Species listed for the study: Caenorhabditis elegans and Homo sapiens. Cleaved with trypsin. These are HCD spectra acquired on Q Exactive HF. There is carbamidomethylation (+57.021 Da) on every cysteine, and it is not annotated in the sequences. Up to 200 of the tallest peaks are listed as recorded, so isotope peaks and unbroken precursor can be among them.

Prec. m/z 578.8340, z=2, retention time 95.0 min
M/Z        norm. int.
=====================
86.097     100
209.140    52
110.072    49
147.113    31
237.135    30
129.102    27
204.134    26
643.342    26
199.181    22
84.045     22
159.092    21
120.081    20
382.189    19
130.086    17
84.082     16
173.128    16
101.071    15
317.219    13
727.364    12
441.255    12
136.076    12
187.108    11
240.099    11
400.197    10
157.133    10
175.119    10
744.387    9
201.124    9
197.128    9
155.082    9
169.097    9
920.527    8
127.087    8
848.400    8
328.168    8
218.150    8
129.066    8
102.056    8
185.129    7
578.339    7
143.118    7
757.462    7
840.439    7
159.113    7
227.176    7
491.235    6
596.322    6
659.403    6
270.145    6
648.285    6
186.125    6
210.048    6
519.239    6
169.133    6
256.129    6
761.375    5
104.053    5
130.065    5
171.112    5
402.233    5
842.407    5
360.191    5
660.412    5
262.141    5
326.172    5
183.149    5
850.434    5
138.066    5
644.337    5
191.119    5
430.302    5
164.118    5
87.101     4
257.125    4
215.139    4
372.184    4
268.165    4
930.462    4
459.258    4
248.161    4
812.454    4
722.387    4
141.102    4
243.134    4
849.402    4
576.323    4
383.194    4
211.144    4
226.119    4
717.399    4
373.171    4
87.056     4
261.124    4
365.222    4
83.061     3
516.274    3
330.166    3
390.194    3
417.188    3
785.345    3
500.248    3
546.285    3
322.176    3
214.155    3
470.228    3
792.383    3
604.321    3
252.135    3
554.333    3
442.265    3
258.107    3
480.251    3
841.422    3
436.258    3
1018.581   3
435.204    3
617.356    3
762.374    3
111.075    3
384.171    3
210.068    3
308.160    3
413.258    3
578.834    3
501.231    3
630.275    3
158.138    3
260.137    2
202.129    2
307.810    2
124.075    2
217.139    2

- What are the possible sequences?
  HVYPVMLIGK
Probability correct: 0.99

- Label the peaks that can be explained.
  147.113 y1, 204.134 y2, 317.219 y3, 430.302 y4, 757.462 y7, 920.527 y8, 237.135 b2, 400.197 b3, 596.322 b5, 727.364 b6, 840.439 b7, 129.102 y1-H2O, 130.086 y1-NH3, 186.125 y2-H2O, 187.108 y2-NH3, 382.189 b3-H2O, 209.140 a2, 812.454 a7, 578.834 parent 2+, 143.118 internal-IG-CO, 169.133 internal-PV-CO, 171.112 internal-IG, 197.128 internal-PV, 199.181 internal-LI-CO, 227.176 internal-LI, 261.124 internal-YP, 328.168 internal-PVM, 360.191 internal-VYP, 441.255 internal-PVML, 459.258 internal-VYPV, 491.235 internal-YPVM, 554.333 internal-PVMLI, 84.082 K-NH3 immonium, 86.097 L/I immonium, 104.053 M immonium, 110.072 H immonium, 136.076 Y immonium, 87.101 L/I immonium isotope, 111.075 H immonium isotope, 383.194 b3-H2O isotope

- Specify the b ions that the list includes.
  b2, b3, b5, b6 and b7.

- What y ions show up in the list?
  y1, y2, y3, y4, y7 and y8.

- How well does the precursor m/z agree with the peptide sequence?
  Calc. m/z 578.8310, error +5.2 ppm.